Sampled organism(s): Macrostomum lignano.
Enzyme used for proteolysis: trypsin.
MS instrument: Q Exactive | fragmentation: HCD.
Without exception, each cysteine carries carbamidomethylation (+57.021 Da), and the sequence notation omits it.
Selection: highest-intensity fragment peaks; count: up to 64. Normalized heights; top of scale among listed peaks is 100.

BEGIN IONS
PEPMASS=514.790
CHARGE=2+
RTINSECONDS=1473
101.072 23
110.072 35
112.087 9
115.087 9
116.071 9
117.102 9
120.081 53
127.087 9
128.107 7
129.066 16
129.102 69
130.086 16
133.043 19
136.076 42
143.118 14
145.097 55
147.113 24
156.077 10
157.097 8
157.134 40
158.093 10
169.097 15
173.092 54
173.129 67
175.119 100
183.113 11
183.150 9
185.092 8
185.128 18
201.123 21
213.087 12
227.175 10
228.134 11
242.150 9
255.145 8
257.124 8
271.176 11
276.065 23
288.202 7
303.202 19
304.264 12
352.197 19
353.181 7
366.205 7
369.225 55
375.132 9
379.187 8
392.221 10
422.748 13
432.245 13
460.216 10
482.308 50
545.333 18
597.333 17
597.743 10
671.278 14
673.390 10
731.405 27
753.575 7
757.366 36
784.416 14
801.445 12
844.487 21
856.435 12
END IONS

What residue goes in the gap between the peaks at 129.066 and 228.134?
Observed 99.068, residue mass 99.068, matched to valine (V).

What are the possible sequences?
AGVQQIEGVK
Confidence in the match: 99%

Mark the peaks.
147.11 is y1, 303.20 is y3, 432.25 is y4, 545.33 is y5, 673.39 is y6, 801.45 is y7, 129.07 is b2, 228.13 is b3, 597.33 is b6, 129.10 is y1-H2O, 130.09 is y1-NH3, 784.42 is y7-NH3, 392.22 is y7-H2O^2+, 101.07 is a2